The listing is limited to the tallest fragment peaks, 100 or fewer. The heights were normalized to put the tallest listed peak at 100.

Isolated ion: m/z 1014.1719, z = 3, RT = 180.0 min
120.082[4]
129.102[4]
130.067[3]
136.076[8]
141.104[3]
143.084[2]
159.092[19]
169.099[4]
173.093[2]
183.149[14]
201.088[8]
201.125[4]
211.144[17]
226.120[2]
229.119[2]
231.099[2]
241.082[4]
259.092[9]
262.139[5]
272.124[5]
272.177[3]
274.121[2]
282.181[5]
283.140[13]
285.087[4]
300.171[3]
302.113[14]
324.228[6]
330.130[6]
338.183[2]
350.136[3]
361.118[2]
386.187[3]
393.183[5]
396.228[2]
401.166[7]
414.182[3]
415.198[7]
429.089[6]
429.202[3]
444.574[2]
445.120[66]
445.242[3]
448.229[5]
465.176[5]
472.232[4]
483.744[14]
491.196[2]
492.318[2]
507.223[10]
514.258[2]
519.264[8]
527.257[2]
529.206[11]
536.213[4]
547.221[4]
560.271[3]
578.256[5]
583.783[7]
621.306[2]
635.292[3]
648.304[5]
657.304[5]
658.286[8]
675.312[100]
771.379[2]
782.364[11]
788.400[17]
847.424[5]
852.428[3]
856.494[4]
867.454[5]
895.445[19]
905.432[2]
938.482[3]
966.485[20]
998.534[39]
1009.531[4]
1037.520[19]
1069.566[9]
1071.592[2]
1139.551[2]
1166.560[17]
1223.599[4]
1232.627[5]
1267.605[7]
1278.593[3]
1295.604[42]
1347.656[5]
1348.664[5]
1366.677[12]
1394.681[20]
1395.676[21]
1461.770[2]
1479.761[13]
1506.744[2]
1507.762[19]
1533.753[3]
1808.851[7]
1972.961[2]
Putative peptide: unknown

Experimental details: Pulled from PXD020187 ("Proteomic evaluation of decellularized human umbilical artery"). This sample is of Homo sapiens origin. Tissue solubilised in urea/thiourea/CHAPS buffer, filter-aided reduction, alkylation and trypsin digestion; nanoLC C18 (50 cm) 240 min gradient on Orbitrap Elite, positive ESI, top-10 HCD, label-free. Sample conditions: material: umbilical artery; treatment: decellularized (CHAPS then SDS detergent). Digestion was done with trypsin. Ions fragmented via HCD.